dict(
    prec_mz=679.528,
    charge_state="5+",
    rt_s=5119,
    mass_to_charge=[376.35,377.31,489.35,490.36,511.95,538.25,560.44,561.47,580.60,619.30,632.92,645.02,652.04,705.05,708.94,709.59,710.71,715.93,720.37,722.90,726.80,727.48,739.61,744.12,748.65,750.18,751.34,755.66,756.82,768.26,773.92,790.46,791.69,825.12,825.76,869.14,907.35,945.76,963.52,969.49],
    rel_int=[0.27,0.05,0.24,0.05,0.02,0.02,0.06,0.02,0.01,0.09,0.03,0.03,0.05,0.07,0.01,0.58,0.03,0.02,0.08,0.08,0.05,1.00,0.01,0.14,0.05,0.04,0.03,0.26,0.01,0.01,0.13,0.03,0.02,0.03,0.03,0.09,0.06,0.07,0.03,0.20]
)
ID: [+229.1629]-VLPHSVC[+57.0215]PYTDGAHEHEC[+57.0215]PGMDDALK[+229.1629] 0.90
Mods: a TMT 6/10/11-plex tag on the N-terminus, carbamidomethylation on C7, carbamidomethylation on C18 and a TMT 6/10/11-plex tag on K26 | Monoisotopic mass: 3392.5994 Da | Matched intensity: 28% | Bond coverage: 6 of 25 | Organism: Paratrimastix pyriformis | Precursor neutral mass: 3392.604 Da | Stretches of unproven order: V1-C7, P8-C18, P19-M21
Fragment annotation: 376.35 -> y1 | 489.35 -> y2 | 560.44 -> y3 | 790.46 -> y5 | 511.95 -> b7^2+ | 773.92 -> b18^3+ | 869.14 -> b21^3+ | 969.49 -> b24^3+ | 377.31 -> y1 isotope | 490.36 -> y2 isotope | 561.47 -> y3 isotope

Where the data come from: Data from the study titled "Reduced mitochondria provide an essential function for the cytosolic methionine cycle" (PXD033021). The biological source of the sample is Paratrimastix pyriformis. Sample details: material: cells; tmt channels: differential centrifugation subcellular fractions (LOPIT). Proteins were cut into peptides with trypsin. Instrument: Orbitrap Fusion; fragmentation: CID. Fragment tolerance: 0.5 m/z.